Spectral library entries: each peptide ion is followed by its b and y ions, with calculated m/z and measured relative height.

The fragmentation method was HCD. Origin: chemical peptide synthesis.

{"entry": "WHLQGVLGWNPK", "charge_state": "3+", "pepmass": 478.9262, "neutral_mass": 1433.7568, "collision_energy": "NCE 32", "masses": [601.309, 714.393, 244.166, 622.310, 721.378, 324.146, 358.208, 544.288, 437.230, 357.700, 565.288, 147.113, 311.658, 361.193, 870.483, 283.148, 834.462, 272.648, 301.158, 813.462, 219.118, 891.484], "heights": [1000, 635, 516, 502, 374, 259, 198, 156, 142, 83, 64, 61, 25, 24, 13, 11, 10, 9, 8, 7, 6, 5], "label": ["y5", "y6", "y2", "b5", "b6", "b2", "y3", "y4", "b3", "y6++", "b4", "y1", "b5++", "b6++", "y8", "b4++", "b7", "y4++", "y5++", "y7", "b3++", "b8"]}

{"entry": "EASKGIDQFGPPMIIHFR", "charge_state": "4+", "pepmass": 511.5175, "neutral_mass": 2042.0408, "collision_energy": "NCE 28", "masses": [505.784, 534.295, 913.508, 457.257, 337.525, 572.330, 459.246, 607.829, 685.414, 816.455, 322.187, 829.405, 175.119, 405.555, 586.320, 1067.582, 614.994, 356.532, 408.731, 814.424, 230.127, 201.087], "heights": [1000, 567, 563, 374, 218, 213, 192, 166, 160, 114, 69, 54, 49, 43, 16, 16, 15, 13, 13, 13, 13, 13], "label": ["y8++", "y9++", "y7", "y7++", "y8+++", "y4", "y3", "y10++", "y5", "y6", "y2", "b8", "y1", "y10+++", "b6", "y9", "y16+++", "y9+++", "y6++", "y14++", "y3++", "b2"]}

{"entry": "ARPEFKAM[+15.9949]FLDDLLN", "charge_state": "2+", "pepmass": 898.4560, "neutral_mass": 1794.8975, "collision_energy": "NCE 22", "masses": [832.429, 775.887, 719.345, 228.146, 800.441, 661.832, 729.404, 1322.656, 1207.629, 246.145, 601.309, 947.477, 454.241, 474.256, 604.318, 359.229, 849.435, 1568.766, 1094.545, 589.283, 996.471, 1342.671, 133.061], "heights": [1000, 400, 209, 146, 115, 88, 53, 46, 44, 41, 39, 38, 34, 31, 25, 25, 24, 23, 20, 20, 19, 17, 11], "label": ["b14++", "b13++", "b12++", "b2", "b7", "b11++", "b6", "b11", "b10", "y2", "b5", "b8", "b4", "y4", "b10++", "y3", "y7", "y13", "b9", "y5", "y8", "y11", "y1"]}

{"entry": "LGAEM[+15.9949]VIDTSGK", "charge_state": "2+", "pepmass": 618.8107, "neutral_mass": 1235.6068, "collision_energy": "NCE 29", "masses": [620.325, 719.393, 507.241, 866.429, 171.113, 392.214, 1123.530, 995.471, 242.150, 533.758, 291.166, 617.296, 204.134, 371.193, 562.269, 433.718, 498.239, 1066.509, 518.228, 730.380, 147.113, 845.407, 360.200, 946.455, 1033.487], "heights": [1000, 803, 763, 753, 551, 465, 463, 343, 327, 270, 243, 210, 207, 195, 192, 191, 179, 165, 115, 84, 69, 67, 30, 16, 8], "label": ["y6", "y7", "y5", "y8", "b2", "y4", "y11", "y9", "b3", "y10++", "y3", "b6", "y2", "b4", "y11++", "y8++", "y9++", "y10", "b5", "b7", "y1", "b8", "y7++", "b9", "b10"]}

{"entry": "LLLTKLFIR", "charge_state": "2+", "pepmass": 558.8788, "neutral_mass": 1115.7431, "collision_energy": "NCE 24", "masses": [445.795, 890.582, 777.498, 227.175, 502.337, 548.355, 676.450, 340.259, 435.271, 441.307, 175.119, 389.253, 942.639, 569.402, 682.486, 288.203, 829.555, 338.729, 1003.666], "heights": [1000, 597, 585, 556, 407, 343, 248, 142, 124, 104, 99, 64, 55, 46, 46, 41, 35, 15, 14], "label": ["y7++", "y7", "y6", "b2", "y8++", "y4", "y5", "b3", "y3", "b4", "y1", "y6++", "b8", "b5", "b6", "y2", "b7", "y5++", "y8"]}

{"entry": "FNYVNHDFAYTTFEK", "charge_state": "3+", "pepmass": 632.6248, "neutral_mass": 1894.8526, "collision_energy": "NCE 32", "masses": [262.119, 817.878, 625.319, 788.383, 686.801, 686.812, 1121.515, 629.791, 524.271, 874.899, 423.224, 859.420, 1006.488, 147.113, 276.155, 736.346, 1258.574, 1372.596, 1372.617, 425.182, 1108.485, 890.379, 445.693, 1037.448, 775.352, 394.695], "heights": [1000, 890, 771, 669, 571, 571, 544, 540, 489, 455, 455, 433, 415, 354, 329, 327, 217, 214, 214, 135, 129, 126, 50, 30, 21, 20], "label": ["b2", "y13++", "y5", "y6", "b11++", "y11++", "y9", "y10++", "y4", "y14++", "y3", "y7", "y8", "y1", "y2", "y12++", "y10", "b11", "y11", "b3", "b9", "b7", "b7++", "b8", "b6", "y6++"]}

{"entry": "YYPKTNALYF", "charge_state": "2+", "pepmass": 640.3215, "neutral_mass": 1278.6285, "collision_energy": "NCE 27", "masses": [953.509, 166.086, 951.493, 329.150, 838.409, 327.134, 1114.557, 477.258, 557.782, 419.708, 327.168], "heights": [1000, 809, 567, 537, 355, 264, 141, 91, 71, 62, 55], "label": ["y8", "y1", "b8", "y2", "b7", "b2", "b9", "y8++", "b9++", "b7++", "b5++"]}

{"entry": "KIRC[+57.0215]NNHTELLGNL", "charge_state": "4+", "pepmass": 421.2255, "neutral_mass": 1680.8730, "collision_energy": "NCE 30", "masses": [633.822, 577.280, 132.102, 718.875, 385.189, 422.884, 690.364, 462.235, 512.759, 342.175, 479.586, 460.579, 517.600, 448.745, 923.463, 246.145, 242.186], "heights": [1000, 827, 248, 244, 230, 215, 127, 75, 75, 43, 28, 19, 18, 13, 13, 12, 10], "label": ["b10++", "b9++", "y1", "b12++", "b9+++", "b10+++", "b11++", "b7++", "b8++", "b8+++", "b12+++", "b11+++", "b13+++", "y8++", "b7", "y2", "b2"]}

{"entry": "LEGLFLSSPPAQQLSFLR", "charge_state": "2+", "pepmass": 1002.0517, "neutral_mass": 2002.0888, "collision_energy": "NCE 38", "masses": [1156.647, 1330.711, 300.155, 1243.679, 1443.795, 243.134, 175.119, 578.827, 1059.595, 413.239, 1590.864, 560.308, 891.505, 435.271], "heights": [1000, 636, 552, 277, 267, 251, 195, 167, 160, 105, 96, 64, 63, 61], "label": ["y10", "y12", "b3", "y11", "y13", "b2", "y1", "y10++", "y9", "b4", "y14", "b5", "y7", "y3"]}

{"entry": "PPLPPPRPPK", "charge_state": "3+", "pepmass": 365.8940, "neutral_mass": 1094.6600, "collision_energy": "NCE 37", "masses": [594.372, 691.425, 346.216, 788.478, 308.197, 341.218, 405.250, 195.113, 394.742, 244.166, 497.319, 378.232, 297.690, 147.113, 755.456, 426.758, 901.562], "heights": [1000, 909, 625, 426, 388, 293, 261, 249, 190, 109, 83, 78, 68, 42, 33, 23, 18], "label": ["y5", "y6", "y6++", "y7", "b3", "y3", "b4", "b2", "y7++", "y2", "y4", "b7++", "y5++", "y1", "b7", "b8++", "y8"]}

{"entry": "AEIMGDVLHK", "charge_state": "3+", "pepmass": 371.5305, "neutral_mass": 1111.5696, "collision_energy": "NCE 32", "masses": [668.373, 284.172, 201.087, 799.413, 397.256, 496.324, 147.113, 400.210, 611.351, 314.171, 334.690, 306.179, 248.666], "heights": [1000, 893, 613, 598, 348, 283, 196, 144, 98, 94, 85, 53, 50], "label": ["y6", "y2", "b2", "y7", "y3", "y4", "y1", "y7++", "y5", "b3", "y6++", "y5++", "y4++"]}

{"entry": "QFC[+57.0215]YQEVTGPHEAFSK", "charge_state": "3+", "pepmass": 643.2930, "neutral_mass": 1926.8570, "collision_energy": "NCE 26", "masses": [746.857, 826.872, 601.296, 973.474, 487.241, 665.325, 872.426, 536.775, 436.717, 276.134, 815.405, 234.145, 1072.542, 147.113, 408.206, 1201.585, 900.406, 581.293, 436.165, 452.250, 891.383, 718.352, 856.329, 599.228, 381.213, 359.680], "heights": [1000, 864, 681, 636, 573, 493, 480, 433, 327, 258, 204, 184, 182, 180, 174, 157, 106, 93, 57, 52, 44, 42, 40, 36, 33, 30], "label": ["y13++", "y14++", "y11++", "y9", "y9++", "y12++", "y8", "y10++", "y8++", "b2", "y7", "y2", "y10", "y1", "y7++", "y11", "y15++", "y5", "b3", "y4", "b15++", "y6", "b6", "b4", "y3", "y6++"]}